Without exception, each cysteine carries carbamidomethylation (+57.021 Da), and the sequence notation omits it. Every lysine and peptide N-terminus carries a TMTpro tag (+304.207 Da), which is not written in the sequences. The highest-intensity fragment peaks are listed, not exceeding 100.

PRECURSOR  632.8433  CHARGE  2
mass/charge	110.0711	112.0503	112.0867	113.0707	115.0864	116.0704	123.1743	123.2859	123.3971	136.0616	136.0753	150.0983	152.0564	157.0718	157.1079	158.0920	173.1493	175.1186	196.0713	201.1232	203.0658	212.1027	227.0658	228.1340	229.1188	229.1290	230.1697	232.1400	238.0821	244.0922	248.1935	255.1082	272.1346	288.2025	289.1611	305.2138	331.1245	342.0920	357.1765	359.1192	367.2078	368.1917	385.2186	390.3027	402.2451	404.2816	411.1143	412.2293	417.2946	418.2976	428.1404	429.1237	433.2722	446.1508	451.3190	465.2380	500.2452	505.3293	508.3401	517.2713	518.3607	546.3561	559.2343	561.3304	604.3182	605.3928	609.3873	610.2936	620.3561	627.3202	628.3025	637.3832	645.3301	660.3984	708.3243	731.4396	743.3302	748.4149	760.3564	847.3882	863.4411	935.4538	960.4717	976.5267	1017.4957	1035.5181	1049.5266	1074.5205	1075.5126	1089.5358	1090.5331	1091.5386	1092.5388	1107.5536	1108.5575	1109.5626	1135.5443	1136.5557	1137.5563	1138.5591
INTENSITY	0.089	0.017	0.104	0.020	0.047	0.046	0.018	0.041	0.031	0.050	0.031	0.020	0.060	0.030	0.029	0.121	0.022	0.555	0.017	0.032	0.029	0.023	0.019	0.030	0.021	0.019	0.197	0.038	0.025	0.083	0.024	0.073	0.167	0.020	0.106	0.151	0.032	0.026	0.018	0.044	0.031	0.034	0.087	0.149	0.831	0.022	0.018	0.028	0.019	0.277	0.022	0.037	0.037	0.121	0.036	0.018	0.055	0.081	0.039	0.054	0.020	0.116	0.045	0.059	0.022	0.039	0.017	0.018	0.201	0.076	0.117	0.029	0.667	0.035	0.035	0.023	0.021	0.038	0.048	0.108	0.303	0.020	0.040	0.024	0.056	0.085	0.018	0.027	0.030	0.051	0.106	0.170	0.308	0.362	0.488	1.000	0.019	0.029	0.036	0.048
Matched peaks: y1+ +R (175.1186); y2+ +N (289.1611); y3+ +L (402.2451); y4+ +D (517.2713); y5+ +Q (645.3301); y6+ +D (760.3564); y7+ +S (847.3882); b1+ +I (418.2976); b2+ +S (505.3293); b3+ +D (620.3561); b4+ +Q (748.4149); b5+ +D (863.4411); b6+ +L (976.5267); y1-H2O+ (157.1079); y1-NH3+ (158.0920); y2-NH3+ (272.1346); y3-NH3+ (385.2186); y4-NH3+ (500.2452); y5-H2O+ (627.3202); y5-NH3+ (628.3025); y6-NH3+ (743.3302); a1+ (390.3027); int. DL-CO (201.1232); int. SD (203.0658); int. LN (228.1340); int. DL (229.1188); int. DQ (244.0922); int. SDQ (331.1245); int. QDL (357.1765); int. DQD (359.1192); int. SDQD (446.1508); immonium R-NH3 (112.0867); whole tag (305.2138)
Likeliest peptide: ISDQDLNR
Probability correct: 0.99
Close rivals: none close
Monoisotopic mass: 1263.6744 Da
Precursor mass error: -1.8 ppm
Share of listed intensity explained: 50%
Bond coverage: 7 of 7
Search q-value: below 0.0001
Organism: Homo sapiens

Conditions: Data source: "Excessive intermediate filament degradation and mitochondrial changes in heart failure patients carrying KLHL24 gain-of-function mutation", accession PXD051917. Species sampled: Homo sapiens. The digestion used trypsin. The instrument in this experiment was Orbitrap Exploris 480; ions were fragmented by HCD.